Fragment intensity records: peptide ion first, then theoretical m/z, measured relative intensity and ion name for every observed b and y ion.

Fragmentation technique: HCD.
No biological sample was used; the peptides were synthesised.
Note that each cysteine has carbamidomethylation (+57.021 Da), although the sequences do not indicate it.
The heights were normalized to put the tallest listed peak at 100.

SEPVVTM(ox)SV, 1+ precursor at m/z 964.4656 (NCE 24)
352.154/7 "y3"
413.203/7 "b4"
453.201/40 "y4"
512.271/25 "b5"
552.270/30 "y5"
613.319/17 "b6"
748.391/100 "y7"
760.355/26 "b7"
847.387/20 "b8"

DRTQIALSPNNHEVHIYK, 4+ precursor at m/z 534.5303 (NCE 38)
147.113/17 "y1"
251.124/3 "b4 2+"
272.135/5 "b2"
307.666/1 "b5 2+"
310.176/35 "y2"
373.183/10 "b3"
417.547/1 "y10 3+"
423.260/8 "y3"
501.242/100 "b4"
520.270/2 "y8 2+"
560.319/8 "y4"
577.291/4 "y9 2+"
614.326/41 "b5"
625.817/24 "y10 2+"
659.388/5 "y5"
669.333/12 "y11 2+"
685.363/27 "b6"
725.875/3 "y12 2+"
788.430/4 "y6"
798.447/6 "b7"
913.469/2 "b16 2+"
925.489/5 "y7"
1039.532/3 "y8"
1250.628/1 "y10"